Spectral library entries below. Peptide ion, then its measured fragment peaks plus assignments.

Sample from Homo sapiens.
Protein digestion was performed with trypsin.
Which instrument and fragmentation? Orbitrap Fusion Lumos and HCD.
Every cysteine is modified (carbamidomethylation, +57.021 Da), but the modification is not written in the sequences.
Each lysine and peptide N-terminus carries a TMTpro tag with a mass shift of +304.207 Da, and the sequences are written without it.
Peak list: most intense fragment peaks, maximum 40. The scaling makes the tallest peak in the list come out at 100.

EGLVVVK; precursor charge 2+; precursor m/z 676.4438
230.170 (22)
264.134 (16)
305.214 (16) "cleaved tag"
376.251 (18)
377.218 (9)
388.288 (8)
434.257 (23) "b1+"
451.320 (76) "y1+"
498.788 (9)
521.289 (18)
550.388 (25) "y2+"
562.352 (9)
576.367 (8) "a3+"
579.378 (18)
592.362 (15)
602.347 (13)
604.362 (25) "b3+"
620.357 (100)
649.457 (27) "y3+"
666.410 (19)
703.431 (36) "b4+"
706.405 (10)
748.525 (16) "y4+"
753.442 (32)
788.447 (8)
802.498 (35) "b5+"
836.479 (13)
883.483 (17)
900.478 (12)
901.493 (18)
901.566 (22) "b6+"
918.629 (17) "y6+"
976.599 (16)
1014.577 (18)
1122.711 (9)
1190.739 (20)
1191.739 (29)
1194.746 (30)
1195.751 (35)
1196.757 (57)
Probability: 99%

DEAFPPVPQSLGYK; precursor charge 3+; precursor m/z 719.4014
120.081 (5) "imm(F)"
136.076 (3) "imm(Y)"
198.123 (3) "int(PQ-CO)"
226.118 (17) "int(PQ)"
230.170 (4)
266.186 (6)
294.181 (10) "int(PPV)"
295.140 (10) "int(PQS-H2O)"
305.214 (3) "cleaved tag"
313.150 (10) "int(PQS)"
408.224 (5)
418.298 (4)
420.241 (6) "b1+"
432.724 (4)
451.320 (27) "y1+"
539.814 (3) "y7-H2O++"
540.308 (4) "y7-NH3++"
548.819 (17) "y7++"
549.284 (5) "b2+"
564.403 (4)
614.383 (14) "y2+"
620.320 (27) "b3+"
620.377 (3)
648.371 (12)
670.401 (3)
671.404 (42) "y3+"
691.413 (4)
695.406 (12) "y10++"
739.394 (15) "a4+"
749.378 (4) "b4-H2O+"
766.386 (6)
767.389 (100) "b4+"
784.488 (11) "y4+"
864.441 (7) "b5+"
871.520 (23) "y5+"
874.519 (3)
1032.567 (8) "a7+"
1060.562 (34) "b7+"
1096.630 (24) "y7+"
1282.798 (6)
Probability: 99%

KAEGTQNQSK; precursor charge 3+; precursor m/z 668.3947
149.357 (14)
149.367 (20)
149.375 (29)
149.386 (19)
149.394 (9)
230.169 (27)
244.212 (10)
305.213 (13) "cleaved tag"
369.261 (12) "b1++"
451.319 (24) "y1+"
469.300 (18) "b3++"
497.810 (10) "b4++"
538.350 (26) "y2+"
548.335 (8) "b5++"
612.364 (12) "b6++"
623.386 (11)
662.387 (24) "p-H2O+++"
662.719 (45) "p-NH3+++"
666.409 (17) "y3+"
733.413 (23) "b8++"
776.932 (9) "b9++"
780.452 (19) "y4+"
849.984 (8)
913.006 (13)
913.509 (16)
915.013 (14)
915.516 (22)
921.518 (55)
923.523 (71)
924.025 (100)
937.594 (9) "b3+"
1066.575 (18) "y7+"
1266.658 (13) "y9+"
1674.906 (9)
1680.894 (12)
1687.912 (10)
1688.914 (16)
1690.916 (21)
1692.925 (21)
1694.926 (17)
Probability: 99%

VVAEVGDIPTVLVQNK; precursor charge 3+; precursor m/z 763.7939
120.081 (6)
181.097 (18) "int(PT-H2O)"
199.107 (8) "int(PT)"
227.102 (5)
272.124 (8) "int(VGD)"
280.165 (16) "int(PTV-H2O)"
298.176 (13) "int(PTV)"
305.214 (6) "cleaved tag"
338.209 (4)
383.265 (5)
388.288 (8)
401.753 (12)
404.282 (13) "b1+"
411.260 (12) "int(IPTV)"
451.320 (29) "y1+"
487.777 (5)
503.351 (12) "b2+"
544.319 (10)
565.362 (36) "y2+"
574.388 (11) "b3+"
601.875 (6) "y8++"
675.410 (4) "y3-H2O+"
676.394 (19) "y3-NH3+"
683.898 (4)
685.420 (4) "b4-H2O+"
693.421 (43) "y3+"
703.430 (45) "b4+"
792.489 (31) "y4+"
802.498 (15) "b5+"
859.519 (5) "b6+"
872.478 (4)
890.489 (4)
905.573 (20) "y5+"
974.546 (100) "b7+"
985.563 (4)
993.507 (6)
1003.572 (6)
1059.635 (6) "a8+"
1087.629 (73) "b8+"
1202.740 (14) "y8+"
Probability: 99%

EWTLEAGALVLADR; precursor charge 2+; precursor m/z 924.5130
120.080 (17)
136.075 (12)
175.118 (34) "y1+"
178.240 (12)
230.169 (25)
305.213 (19) "cleaved tag"
361.183 (8) "y3+"
388.286 (12)
406.260 (11) "a1+"
418.297 (9)
434.256 (36) "b1+"
451.319 (54)
546.287 (9)
548.371 (19)
620.332 (11) "b2+"
720.455 (16)
721.382 (15) "b3+"
732.419 (12)
736.423 (11)
815.480 (10)
831.488 (11)
834.465 (10) "b4+"
885.513 (19) "y9+"
916.013 (12)
963.507 (15) "b5+"
993.539 (8)
1014.555 (14) "y10+"
1128.640 (14)
1162.600 (8) "b8+"
1163.603 (9) "b8+ isotope"
1228.685 (9) "y12+"
1229.687 (19)
1414.766 (16) "y13+"
1415.767 (41)
1619.847 (14)
1675.876 (10)
1687.879 (26)
1690.887 (23)
1691.888 (44)
1693.899 (100)
Probability: 99%